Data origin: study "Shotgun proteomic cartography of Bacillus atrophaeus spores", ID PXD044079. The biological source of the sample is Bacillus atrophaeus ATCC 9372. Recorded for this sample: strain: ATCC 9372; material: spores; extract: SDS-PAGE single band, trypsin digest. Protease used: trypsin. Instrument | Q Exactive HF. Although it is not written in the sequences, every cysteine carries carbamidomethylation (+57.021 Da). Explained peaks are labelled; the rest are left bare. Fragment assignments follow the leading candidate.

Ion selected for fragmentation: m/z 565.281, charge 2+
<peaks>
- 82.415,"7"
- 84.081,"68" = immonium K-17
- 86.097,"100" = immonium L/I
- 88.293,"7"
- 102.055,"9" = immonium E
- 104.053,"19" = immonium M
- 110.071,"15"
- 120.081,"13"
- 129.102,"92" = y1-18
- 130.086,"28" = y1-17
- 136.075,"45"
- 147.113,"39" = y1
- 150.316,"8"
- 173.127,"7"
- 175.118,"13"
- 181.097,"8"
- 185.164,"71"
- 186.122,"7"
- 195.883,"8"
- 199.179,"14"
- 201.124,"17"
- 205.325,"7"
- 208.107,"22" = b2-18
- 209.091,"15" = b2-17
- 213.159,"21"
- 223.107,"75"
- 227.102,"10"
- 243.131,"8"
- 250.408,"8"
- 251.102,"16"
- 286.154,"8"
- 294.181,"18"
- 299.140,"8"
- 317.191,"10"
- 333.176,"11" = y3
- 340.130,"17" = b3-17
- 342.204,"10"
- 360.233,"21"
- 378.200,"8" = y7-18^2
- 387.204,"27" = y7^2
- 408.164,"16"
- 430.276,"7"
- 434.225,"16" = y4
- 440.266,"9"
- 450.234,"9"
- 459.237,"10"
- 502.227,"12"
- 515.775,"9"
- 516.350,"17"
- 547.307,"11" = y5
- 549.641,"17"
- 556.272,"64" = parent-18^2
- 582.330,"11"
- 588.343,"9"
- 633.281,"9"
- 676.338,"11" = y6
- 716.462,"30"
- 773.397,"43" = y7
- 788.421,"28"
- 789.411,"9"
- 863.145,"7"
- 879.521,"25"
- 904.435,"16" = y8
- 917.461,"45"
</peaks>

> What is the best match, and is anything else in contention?
QPMPELTGEK [99%]

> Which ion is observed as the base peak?
The signal at m/z 86.097 corresponds to immonium L/I, namely the immonium ion of leucine or isoleucine.

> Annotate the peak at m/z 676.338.
That peak, m/z 676.338, is y6: the last 6 residues (ELTGEK), charge 1+.

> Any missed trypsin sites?
Count: 0.